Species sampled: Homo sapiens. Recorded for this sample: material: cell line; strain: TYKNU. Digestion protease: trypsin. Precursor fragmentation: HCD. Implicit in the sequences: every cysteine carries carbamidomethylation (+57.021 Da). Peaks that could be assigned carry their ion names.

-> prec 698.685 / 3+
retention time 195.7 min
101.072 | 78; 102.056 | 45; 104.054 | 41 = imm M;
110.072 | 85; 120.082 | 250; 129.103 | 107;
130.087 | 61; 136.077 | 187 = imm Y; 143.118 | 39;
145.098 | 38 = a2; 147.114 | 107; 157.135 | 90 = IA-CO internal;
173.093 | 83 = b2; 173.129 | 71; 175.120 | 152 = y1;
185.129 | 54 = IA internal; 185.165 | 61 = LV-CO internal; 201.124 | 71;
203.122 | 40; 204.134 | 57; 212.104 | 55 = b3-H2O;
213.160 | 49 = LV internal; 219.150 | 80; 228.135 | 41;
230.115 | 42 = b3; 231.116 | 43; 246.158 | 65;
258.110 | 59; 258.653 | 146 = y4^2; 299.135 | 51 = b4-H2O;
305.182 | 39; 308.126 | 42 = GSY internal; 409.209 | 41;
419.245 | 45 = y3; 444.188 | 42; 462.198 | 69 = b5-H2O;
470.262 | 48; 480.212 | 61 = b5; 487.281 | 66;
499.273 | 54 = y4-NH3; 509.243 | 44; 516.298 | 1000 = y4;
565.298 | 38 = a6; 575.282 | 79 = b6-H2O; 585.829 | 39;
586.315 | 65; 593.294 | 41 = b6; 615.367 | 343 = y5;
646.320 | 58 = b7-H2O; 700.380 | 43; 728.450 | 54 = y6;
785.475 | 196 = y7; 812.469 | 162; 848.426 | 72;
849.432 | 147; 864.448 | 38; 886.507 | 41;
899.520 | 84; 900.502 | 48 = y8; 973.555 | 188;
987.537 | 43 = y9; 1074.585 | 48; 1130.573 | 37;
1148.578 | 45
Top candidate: ATGSYIAGTNGNSN[Deamidated]GLVPMLR
Assignment confidence: highly likely
Alternatives: none
Elemental formula: C88H144N26O31S
Matched intensity: 55%
Backbone bonds with an ion: 12 of 20
From protein: Ribonucleoside-diphosphate reductase large subunit (RRM1, P23921)